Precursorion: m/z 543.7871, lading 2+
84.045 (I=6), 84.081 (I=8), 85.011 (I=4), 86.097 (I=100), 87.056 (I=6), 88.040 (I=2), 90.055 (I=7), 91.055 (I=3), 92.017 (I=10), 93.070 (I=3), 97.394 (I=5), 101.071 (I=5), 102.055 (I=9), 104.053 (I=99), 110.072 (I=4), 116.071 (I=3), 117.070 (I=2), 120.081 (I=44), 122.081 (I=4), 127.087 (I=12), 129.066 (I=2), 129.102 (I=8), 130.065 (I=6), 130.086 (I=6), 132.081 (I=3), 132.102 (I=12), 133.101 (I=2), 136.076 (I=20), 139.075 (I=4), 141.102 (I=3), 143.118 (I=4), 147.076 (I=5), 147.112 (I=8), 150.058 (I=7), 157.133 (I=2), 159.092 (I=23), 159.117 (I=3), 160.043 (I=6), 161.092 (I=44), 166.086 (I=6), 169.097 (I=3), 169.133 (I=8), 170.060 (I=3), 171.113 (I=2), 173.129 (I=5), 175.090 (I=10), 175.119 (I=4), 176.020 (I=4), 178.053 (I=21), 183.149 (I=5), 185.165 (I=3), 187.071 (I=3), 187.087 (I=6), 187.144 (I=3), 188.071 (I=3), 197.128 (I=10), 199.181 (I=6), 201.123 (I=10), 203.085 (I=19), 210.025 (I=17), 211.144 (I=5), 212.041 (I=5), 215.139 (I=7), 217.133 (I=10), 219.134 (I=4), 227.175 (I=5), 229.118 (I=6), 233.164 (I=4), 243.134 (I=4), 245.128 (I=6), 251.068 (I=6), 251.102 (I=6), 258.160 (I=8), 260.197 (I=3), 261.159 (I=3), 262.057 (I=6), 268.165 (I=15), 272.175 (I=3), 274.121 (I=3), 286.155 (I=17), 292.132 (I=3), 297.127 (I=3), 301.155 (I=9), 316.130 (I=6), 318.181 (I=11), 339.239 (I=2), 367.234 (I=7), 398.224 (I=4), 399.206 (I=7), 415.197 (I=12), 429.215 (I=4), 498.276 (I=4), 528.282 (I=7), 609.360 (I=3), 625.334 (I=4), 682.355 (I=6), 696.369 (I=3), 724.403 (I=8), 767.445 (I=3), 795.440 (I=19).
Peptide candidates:
#1 VWELPVAMAA (99%)
Modifications: none; Chemical formula: C51H79N11O13S; Precursor error: +1.6 ppm; Share of listed intensity explained: 44%; Backbone bonds with an ion: 8 of 9; Organism: Porites lobata; Observed mass: 1085.560 Da; Termini: one end was not made by the enzyme; Order not fixed by the main ion series: V1-W2
Assigned peaks:
- E-H2O immonium, 84.045
- L/I immonium, 86.097
- y1, 90.055
- E immonium, 102.055
- M immonium, 104.053
- W immonium, 159.092
- y2, 161.092
- a2, 258.160
- PVA internal, 268.165
- y3-H2O, 274.121
- b2, 286.155
- y3, 292.132
- PVAM internal, 399.206
- b3, 415.197
- WEL internal, 429.215
- b4, 528.282
- b5, 625.334
- b6, 724.403
- a7, 767.445
- b7, 795.440

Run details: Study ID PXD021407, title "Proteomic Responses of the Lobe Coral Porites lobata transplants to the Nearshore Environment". The biological source of the sample is Porites lobata. Conditions of this sample: material: coral fragment; extract: host S9 post-mitochondrial protein fraction, tryptic digest. Protease: trypsin. Fragmentation by HCD; spectra measured on Q Exactive.